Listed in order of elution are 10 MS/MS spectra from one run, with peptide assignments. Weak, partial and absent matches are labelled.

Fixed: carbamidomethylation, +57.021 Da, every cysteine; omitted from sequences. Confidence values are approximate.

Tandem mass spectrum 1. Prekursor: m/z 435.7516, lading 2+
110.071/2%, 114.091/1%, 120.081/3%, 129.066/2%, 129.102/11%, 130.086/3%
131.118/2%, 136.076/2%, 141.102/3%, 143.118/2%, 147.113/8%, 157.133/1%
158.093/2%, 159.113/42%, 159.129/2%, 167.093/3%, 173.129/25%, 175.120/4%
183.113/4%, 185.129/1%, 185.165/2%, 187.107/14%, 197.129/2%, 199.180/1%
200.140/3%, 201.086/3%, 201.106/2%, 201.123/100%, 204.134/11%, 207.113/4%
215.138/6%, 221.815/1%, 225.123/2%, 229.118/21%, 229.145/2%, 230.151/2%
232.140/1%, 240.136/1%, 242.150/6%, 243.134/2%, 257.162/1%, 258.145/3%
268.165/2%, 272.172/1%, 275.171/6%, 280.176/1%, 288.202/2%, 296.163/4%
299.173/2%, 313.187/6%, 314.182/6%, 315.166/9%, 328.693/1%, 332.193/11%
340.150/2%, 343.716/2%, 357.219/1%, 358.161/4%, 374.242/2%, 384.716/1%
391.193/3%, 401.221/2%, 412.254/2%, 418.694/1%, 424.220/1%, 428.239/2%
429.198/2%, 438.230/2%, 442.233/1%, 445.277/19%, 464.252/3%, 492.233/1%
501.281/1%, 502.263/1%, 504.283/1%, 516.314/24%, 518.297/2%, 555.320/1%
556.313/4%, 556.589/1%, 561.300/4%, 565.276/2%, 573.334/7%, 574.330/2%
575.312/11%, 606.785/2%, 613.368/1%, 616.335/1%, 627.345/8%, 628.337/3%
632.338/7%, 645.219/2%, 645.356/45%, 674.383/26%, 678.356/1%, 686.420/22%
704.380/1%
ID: none found

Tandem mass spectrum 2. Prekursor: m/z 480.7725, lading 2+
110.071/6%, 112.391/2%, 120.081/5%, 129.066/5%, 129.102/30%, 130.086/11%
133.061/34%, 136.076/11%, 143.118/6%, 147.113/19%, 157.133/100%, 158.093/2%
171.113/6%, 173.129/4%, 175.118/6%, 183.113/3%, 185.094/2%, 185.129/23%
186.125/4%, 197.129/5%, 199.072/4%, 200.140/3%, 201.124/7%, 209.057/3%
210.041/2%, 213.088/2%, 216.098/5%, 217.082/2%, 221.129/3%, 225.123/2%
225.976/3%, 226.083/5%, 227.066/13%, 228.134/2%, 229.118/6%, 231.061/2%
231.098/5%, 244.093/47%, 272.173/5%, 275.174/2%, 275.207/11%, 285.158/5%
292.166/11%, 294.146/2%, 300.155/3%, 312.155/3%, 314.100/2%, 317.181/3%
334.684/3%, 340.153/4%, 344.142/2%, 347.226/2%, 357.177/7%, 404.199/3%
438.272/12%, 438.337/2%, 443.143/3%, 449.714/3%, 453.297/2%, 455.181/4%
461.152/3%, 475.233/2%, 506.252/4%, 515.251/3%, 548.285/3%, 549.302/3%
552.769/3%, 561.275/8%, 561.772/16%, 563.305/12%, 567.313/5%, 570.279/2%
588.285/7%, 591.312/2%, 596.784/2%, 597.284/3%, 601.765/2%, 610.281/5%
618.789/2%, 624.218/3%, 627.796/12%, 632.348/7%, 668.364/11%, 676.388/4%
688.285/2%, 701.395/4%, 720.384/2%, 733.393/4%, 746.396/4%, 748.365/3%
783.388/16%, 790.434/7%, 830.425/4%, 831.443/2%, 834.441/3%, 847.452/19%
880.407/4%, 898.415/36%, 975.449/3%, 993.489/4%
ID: LGNISETVK
Confidence in the match: strong
Ion assignments:
y1-H2O: 129.102
y1-NH3: 130.086
a2: 143.118
y1: 147.113
b2: 171.113
b3: 285.158
y3: 347.226
y5: 563.305
b6-NH3: 597.284
y6: 676.388
y7: 790.434
y8-NH3: 830.425
y8: 847.452

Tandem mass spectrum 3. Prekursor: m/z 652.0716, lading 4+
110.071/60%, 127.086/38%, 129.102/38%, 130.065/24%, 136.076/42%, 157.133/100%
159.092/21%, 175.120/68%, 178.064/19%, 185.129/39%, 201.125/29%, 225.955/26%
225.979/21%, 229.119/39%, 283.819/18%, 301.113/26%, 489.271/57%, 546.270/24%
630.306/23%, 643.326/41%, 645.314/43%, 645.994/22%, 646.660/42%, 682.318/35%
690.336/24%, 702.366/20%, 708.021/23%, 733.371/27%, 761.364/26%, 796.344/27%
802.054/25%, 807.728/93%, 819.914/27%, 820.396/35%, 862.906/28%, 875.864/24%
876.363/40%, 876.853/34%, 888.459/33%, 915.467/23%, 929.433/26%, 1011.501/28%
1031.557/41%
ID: unidentified

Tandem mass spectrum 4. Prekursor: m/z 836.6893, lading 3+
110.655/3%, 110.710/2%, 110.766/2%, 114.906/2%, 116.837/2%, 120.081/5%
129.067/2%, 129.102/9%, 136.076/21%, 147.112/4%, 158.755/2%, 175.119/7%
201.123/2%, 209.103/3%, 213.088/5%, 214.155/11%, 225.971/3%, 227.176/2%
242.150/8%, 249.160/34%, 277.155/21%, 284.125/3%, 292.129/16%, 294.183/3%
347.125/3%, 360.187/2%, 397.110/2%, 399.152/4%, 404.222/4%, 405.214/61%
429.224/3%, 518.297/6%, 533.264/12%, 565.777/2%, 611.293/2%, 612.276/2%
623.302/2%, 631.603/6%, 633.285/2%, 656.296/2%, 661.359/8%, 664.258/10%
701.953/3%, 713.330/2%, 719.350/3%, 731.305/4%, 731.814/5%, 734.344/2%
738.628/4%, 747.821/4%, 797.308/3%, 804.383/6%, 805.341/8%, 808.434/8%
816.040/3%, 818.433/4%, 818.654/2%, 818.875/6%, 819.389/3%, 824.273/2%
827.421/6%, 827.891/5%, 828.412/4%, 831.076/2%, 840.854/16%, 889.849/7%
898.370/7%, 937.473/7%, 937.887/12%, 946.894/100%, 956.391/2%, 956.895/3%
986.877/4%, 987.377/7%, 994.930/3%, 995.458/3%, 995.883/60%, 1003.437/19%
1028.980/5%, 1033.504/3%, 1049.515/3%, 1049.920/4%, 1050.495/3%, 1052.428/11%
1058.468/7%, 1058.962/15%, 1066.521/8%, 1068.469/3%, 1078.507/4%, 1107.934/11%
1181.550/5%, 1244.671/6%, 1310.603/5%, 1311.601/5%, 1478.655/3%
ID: unknown

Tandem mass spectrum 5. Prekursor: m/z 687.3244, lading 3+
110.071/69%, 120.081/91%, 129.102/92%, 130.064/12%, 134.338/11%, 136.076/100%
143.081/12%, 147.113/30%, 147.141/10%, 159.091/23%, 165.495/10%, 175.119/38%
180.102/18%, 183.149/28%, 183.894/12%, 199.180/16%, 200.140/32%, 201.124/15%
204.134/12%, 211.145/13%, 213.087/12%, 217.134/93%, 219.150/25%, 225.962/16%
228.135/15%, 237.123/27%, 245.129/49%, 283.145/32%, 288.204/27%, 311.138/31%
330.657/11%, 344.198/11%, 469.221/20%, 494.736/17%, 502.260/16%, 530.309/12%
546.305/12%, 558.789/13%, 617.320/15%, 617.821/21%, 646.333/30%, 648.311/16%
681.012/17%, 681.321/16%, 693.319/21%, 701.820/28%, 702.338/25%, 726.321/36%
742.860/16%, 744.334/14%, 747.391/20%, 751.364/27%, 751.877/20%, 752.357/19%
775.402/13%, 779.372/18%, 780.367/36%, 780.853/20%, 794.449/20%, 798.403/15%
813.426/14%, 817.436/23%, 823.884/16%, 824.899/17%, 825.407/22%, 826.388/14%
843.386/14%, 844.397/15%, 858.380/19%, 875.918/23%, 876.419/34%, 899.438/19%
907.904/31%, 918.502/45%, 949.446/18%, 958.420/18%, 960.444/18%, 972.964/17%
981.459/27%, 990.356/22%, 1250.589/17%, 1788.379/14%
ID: no peptide assigned

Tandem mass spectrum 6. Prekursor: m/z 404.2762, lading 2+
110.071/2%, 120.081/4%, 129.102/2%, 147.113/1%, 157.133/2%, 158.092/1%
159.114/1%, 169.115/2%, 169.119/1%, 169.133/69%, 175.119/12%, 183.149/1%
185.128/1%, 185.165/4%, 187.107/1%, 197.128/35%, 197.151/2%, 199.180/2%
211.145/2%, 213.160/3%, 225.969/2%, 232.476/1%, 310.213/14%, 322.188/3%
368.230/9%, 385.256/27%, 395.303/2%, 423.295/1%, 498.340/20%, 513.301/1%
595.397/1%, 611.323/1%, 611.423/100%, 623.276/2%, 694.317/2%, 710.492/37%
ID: PVLIPLR
Confidence in the match: moderate
Ion assignments:
y1-NH3: 158.092
a2: 169.133
y1: 175.119
internal IP-CO: 183.149
internal VL-CO: 185.165
b2: 197.128
internal IP: 211.145
internal VL: 213.160
b3: 310.213
y3-NH3: 368.230
y3: 385.256
a4: 395.303
b4: 423.295
y4: 498.340
y5: 611.423
y6: 710.492

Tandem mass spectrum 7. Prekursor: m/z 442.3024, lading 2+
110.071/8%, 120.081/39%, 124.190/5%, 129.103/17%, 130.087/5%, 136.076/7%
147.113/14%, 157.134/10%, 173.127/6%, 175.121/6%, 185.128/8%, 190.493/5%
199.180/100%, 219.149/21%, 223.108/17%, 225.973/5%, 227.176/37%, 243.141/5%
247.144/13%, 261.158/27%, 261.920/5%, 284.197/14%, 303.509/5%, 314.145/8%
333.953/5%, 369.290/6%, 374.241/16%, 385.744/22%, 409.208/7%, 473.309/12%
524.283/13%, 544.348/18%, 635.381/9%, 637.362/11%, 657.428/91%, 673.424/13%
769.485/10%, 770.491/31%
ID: IILAVLNK
Confidence in the match: very strong
Ion assignments:
y1-H2O: 129.103
y1-NH3: 130.087
y1: 147.113
internal LA-CO: 157.134
internal LA: 185.128
a2: 199.180
b2: 227.176
y2: 261.158
internal LAV: 284.197
y3: 374.241
y4: 473.309
y5: 544.348
y6: 657.428

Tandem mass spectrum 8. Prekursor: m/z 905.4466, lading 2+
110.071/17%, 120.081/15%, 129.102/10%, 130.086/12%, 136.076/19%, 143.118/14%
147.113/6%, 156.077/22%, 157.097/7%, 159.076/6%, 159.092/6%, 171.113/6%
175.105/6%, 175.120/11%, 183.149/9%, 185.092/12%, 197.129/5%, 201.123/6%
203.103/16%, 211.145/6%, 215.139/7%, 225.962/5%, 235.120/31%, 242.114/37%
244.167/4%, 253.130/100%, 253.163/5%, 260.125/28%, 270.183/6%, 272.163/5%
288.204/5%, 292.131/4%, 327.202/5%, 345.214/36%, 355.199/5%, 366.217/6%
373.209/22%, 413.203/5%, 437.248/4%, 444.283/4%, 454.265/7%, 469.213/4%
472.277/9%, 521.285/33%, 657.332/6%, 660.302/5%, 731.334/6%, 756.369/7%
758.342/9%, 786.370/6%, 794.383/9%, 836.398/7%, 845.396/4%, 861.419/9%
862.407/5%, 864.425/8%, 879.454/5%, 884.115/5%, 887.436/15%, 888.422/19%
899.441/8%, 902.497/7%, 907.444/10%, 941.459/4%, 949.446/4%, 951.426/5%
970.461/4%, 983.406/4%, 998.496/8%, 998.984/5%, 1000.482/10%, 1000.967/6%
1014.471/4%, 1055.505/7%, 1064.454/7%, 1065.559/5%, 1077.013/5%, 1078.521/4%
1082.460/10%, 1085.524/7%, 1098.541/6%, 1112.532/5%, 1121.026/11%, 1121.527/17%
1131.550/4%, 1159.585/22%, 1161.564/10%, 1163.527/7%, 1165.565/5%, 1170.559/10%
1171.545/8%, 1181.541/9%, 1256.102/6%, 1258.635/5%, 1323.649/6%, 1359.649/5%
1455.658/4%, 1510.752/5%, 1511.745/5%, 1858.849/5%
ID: none found

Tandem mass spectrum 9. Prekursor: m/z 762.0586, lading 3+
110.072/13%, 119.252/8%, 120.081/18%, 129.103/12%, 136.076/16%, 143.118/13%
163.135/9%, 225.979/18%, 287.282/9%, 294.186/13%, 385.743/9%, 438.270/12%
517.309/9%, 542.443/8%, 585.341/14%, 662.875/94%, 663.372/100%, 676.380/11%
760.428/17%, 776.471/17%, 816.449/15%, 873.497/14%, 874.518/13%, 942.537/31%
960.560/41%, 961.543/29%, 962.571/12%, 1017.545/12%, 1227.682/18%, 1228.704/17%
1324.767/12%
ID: none found

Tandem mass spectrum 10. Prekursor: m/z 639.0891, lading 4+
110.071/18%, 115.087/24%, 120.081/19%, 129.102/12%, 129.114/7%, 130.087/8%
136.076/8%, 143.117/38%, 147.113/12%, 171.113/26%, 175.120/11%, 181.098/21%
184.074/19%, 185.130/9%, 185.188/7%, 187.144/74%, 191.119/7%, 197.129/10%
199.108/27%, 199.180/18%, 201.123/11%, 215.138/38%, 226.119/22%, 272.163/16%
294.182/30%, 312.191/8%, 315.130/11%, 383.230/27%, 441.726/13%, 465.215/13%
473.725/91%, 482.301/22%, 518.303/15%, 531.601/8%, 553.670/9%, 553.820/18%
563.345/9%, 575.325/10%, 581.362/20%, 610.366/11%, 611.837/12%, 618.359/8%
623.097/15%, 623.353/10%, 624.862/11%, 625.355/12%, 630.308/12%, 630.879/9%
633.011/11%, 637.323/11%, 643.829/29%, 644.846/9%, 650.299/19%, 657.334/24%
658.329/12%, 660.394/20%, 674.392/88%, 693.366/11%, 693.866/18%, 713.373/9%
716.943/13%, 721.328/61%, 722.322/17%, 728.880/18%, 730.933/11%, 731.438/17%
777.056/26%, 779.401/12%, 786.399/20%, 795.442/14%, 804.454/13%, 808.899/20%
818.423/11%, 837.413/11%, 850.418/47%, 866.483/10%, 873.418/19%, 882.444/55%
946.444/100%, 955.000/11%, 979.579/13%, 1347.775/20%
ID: not identified

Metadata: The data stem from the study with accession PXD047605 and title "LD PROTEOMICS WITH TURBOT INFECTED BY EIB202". Sampled organism(s): Scophthalmus maximus. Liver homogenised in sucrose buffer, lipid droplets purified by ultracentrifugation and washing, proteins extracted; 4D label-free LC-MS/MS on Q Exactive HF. Experimental condition: material: liver lipid droplets; time: 48 hours post-injection; treatment: PBS injection (control). The protease used was trypsin. Precursors were fragmented using HCD; instrument: Q Exactive HF.